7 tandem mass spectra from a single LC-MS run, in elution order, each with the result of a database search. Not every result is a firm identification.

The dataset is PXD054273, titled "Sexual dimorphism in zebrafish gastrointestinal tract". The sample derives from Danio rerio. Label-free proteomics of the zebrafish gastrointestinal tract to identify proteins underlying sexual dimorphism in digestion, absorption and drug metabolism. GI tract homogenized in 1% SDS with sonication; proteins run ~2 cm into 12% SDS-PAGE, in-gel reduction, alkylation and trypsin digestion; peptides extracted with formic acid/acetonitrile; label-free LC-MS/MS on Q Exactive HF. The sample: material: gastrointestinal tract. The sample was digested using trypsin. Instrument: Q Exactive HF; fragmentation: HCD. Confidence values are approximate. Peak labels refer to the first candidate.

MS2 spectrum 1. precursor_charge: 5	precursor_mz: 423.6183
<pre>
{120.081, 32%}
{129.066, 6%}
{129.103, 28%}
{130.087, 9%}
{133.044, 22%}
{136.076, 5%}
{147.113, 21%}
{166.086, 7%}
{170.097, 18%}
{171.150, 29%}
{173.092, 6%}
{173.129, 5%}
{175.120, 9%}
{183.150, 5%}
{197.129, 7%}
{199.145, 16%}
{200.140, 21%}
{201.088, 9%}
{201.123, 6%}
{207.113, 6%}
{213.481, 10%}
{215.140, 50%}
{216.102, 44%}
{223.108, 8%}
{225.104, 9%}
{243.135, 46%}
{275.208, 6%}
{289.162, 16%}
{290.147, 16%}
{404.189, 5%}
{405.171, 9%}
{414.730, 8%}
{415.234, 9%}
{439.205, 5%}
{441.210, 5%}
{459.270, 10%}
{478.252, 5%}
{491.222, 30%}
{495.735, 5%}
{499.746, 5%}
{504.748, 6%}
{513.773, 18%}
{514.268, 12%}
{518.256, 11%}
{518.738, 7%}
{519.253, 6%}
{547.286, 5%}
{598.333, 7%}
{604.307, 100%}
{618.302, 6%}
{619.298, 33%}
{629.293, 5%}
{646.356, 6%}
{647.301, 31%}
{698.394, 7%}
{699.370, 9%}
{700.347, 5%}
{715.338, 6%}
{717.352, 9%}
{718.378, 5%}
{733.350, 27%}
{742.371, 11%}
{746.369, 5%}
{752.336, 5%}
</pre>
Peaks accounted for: y1 (147.113), y2 (275.208), y5 (598.333), y9^2 (478.252), y10^2 (513.773), b6 (618.302), b8^2 (439.205), y1-18 (129.103), y1-17 (130.087), b7-17 (700.347), C(cam) immonium (133.044)
Best candidate: QHTPPGVC(cam)PLAGNSVHADKK picked at isotope +1
Probability: 80%
Lower-ranked matches: nothing close

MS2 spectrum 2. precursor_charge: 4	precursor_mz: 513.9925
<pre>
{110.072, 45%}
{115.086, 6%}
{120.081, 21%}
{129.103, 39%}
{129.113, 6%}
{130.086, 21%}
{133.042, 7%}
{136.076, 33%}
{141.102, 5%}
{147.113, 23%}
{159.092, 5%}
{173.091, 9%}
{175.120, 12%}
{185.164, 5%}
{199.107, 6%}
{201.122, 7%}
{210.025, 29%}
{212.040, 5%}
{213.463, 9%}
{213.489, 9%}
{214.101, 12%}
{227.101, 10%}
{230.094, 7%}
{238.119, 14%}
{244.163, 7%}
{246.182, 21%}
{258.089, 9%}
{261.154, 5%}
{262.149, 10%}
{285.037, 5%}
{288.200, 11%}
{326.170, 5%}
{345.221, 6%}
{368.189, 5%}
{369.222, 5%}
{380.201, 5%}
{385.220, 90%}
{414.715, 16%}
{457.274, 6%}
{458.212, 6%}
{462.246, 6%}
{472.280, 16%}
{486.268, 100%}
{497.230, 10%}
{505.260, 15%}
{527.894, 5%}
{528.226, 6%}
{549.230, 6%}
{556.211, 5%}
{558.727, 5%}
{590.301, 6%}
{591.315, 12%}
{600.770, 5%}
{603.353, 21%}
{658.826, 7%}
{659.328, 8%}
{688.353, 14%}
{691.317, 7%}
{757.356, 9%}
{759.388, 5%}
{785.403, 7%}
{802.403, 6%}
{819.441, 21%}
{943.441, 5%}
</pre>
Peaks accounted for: y1 (147.113), y2 (246.182), y4 (472.280), y6 (688.353), y11^2 (590.301), y12^2 (658.826), b2 (258.089), b14^3 (527.894), y1-18 (129.103), y1-17 (130.086), b5-18 (556.211), b10-18^2 (549.230), a2 (230.094), internal PEV (326.170), H immonium (110.072), C(cam) immonium (133.042), Y immonium (136.076), b14^3 iso1 (528.226), y12^2 iso1 (659.328)
Best candidate: PC(cam)SQTYHGPSIHSEPEVK
Probability: 90%
Lower-ranked matches: nothing close
Calculated monoisotopic mass: 2051.9371 Da

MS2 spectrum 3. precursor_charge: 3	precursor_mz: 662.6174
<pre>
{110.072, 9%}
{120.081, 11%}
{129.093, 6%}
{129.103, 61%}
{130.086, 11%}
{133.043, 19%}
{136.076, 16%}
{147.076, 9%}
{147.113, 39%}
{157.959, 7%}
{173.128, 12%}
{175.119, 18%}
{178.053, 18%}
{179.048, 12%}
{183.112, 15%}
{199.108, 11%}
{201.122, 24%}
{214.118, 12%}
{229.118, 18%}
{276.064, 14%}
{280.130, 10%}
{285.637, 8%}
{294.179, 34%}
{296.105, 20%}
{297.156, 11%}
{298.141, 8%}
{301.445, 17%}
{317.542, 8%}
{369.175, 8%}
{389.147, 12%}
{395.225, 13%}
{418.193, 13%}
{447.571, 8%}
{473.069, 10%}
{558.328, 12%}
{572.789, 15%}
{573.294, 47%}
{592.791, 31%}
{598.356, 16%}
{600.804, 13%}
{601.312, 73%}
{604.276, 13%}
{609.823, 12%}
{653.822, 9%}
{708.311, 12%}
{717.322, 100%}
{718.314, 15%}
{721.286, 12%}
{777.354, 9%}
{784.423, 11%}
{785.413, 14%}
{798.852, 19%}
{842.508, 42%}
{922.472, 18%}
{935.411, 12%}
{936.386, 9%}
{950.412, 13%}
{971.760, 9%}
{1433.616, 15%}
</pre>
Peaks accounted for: y1 (175.119), y6 (721.286), y11^2 (604.276), y13 (1433.616), y13^2 (717.322), y14^2 (798.852), y16^2 (936.386), b2 (229.118), b3 (389.147), y13-18^2 (708.311), a2 (201.122), C(cam) immonium (133.043), Y immonium (136.076)
Best candidate: IDC(cam)YPEEGATKAEC(cam)EGR picked at isotope +1
Probability: 85%
Lower-ranked matches: nothing close
Calculated monoisotopic mass: 1983.8302 Da

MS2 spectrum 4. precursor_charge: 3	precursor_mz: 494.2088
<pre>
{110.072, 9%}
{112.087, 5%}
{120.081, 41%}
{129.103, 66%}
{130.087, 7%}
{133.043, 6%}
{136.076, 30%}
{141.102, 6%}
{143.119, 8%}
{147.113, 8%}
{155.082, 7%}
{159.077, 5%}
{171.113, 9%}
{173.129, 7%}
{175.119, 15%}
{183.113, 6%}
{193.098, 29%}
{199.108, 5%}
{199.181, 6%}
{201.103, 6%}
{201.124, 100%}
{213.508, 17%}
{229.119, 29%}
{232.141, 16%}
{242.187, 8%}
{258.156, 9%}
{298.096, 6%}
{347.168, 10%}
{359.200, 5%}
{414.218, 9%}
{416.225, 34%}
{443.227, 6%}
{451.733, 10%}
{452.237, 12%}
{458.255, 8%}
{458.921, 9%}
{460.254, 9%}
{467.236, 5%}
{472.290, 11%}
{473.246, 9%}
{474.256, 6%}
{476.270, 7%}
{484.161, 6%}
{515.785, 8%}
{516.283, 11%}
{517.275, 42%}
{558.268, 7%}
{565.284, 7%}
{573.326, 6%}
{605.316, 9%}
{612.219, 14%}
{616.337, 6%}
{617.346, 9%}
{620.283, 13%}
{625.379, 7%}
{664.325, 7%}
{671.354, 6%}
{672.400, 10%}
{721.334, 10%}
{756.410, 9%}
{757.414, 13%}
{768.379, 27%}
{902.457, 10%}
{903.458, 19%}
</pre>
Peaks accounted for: y1 (175.119), y2 (232.141), y3 (347.168), y4 (460.254), y5 (620.283), y6 (721.334), b2 (298.096), b4 (484.161), b5 (612.219), y4-17 (443.227), a1 (133.043), H immonium (110.072), R-17 immonium (112.087), F immonium (120.081)
Best candidate: C(cam)HADQFTC(cam)LDGR picked at isotope +1
Probability: 99%
Lower-ranked matches: nothing close
Calculated monoisotopic mass: 1478.6031 Da

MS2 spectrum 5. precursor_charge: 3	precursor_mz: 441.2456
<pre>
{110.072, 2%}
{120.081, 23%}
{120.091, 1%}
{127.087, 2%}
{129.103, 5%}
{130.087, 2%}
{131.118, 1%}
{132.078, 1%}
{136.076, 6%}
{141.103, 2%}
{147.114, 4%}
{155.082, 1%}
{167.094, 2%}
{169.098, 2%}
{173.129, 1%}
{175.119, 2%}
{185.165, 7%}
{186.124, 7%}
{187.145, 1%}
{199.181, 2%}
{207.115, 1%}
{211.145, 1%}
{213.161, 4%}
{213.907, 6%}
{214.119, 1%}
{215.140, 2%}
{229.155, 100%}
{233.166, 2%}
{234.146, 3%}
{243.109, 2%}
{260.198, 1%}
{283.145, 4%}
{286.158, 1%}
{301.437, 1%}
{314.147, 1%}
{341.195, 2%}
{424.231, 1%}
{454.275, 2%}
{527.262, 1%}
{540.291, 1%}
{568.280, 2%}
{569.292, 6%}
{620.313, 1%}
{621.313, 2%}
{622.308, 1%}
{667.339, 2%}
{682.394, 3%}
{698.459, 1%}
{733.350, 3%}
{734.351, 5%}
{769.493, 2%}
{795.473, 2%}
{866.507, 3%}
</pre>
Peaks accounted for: y1 (147.114), y2 (341.195), y3 (454.275), y5 (682.394), y6 (795.473), y7 (866.507), b2 (214.119), b5 (527.262), y1-18 (129.103), y1-17 (130.087), a2 (186.124), H immonium (110.072)
Best candidate: NVNQALLDLH(cam)K
Probability: 40%
Lower-ranked matches: nothing close

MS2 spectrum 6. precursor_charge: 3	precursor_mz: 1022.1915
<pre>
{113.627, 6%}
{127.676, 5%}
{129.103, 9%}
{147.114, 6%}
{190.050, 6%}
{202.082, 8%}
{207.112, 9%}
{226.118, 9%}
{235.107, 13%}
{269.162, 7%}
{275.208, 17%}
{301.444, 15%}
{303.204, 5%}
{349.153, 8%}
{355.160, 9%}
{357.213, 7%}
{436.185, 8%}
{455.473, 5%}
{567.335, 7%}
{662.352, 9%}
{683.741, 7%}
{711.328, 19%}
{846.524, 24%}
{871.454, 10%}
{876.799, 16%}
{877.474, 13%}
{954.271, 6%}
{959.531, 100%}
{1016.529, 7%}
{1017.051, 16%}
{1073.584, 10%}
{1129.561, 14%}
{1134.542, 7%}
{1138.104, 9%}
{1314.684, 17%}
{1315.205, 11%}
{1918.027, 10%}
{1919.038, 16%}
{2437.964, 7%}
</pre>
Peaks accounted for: y1 (147.114), y2 (275.208), y11^2 (662.352), y17 (1918.027), y17^2 (959.531), y18^2 (1017.051), y19^2 (1073.584), y23^2 (1314.684), b2 (235.107), b3 (349.153), b4 (436.185), y1-18 (129.103), a2 (207.112), internal NS (202.082), internal PQ (226.118), internal PQE (355.160), internal LDK (357.213), internal PQEQLD (711.328), y17 iso1 (1919.038)
Best candidate: AYNSPQEQLDPPVTSIYSKDEVVLDKK picked at isotope +1
Probability: 90%
Lower-ranked matches: nothing close
Calculated monoisotopic mass: 3062.5448 Da

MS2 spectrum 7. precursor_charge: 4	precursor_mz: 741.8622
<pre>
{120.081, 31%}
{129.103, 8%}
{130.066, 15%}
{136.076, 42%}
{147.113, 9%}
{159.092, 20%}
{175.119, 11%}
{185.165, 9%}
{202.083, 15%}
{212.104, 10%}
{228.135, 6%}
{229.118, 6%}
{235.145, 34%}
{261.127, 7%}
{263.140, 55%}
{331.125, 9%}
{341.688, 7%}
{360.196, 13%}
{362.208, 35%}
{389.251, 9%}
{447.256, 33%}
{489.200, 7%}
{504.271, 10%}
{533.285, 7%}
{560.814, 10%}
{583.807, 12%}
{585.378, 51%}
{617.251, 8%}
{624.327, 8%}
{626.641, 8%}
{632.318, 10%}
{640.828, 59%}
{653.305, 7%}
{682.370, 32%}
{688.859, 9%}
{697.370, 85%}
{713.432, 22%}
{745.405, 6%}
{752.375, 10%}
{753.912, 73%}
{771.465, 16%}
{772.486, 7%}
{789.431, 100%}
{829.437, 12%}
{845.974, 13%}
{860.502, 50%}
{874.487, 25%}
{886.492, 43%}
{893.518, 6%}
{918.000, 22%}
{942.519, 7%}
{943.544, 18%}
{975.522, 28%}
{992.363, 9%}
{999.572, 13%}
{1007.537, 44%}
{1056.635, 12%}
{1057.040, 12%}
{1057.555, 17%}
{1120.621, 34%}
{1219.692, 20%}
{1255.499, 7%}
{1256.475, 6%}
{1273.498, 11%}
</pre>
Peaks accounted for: y1 (175.119), y5 (624.327), y7 (893.518), y7^2 (447.256), y9^2 (533.285), y10^2 (583.807), y11^2 (640.828), y12^2 (697.370), y13^2 (753.912), y14^2 (789.431), y15^2 (845.974), y16^2 (874.487), y17^2 (918.000), y18^2 (975.522), y19^2 (1057.040), b2 (202.083), b3 (331.125), b5 (489.200), b6 (617.251), b12 (1273.498), y11-17^2 (632.318), y12-17^2 (688.859), y13-17^2 (745.405), b12-18 (1255.499), b12-17 (1256.475), internal IN (228.135), internal DL (229.118), F immonium (120.081), Y immonium (136.076)
Best candidate: SNESAQSFYDSGLALINTGDLRPSHQR picked at isotope +1
Probability: 99%
Lower-ranked matches: nothing close
Calculated monoisotopic mass: 2962.4169 Da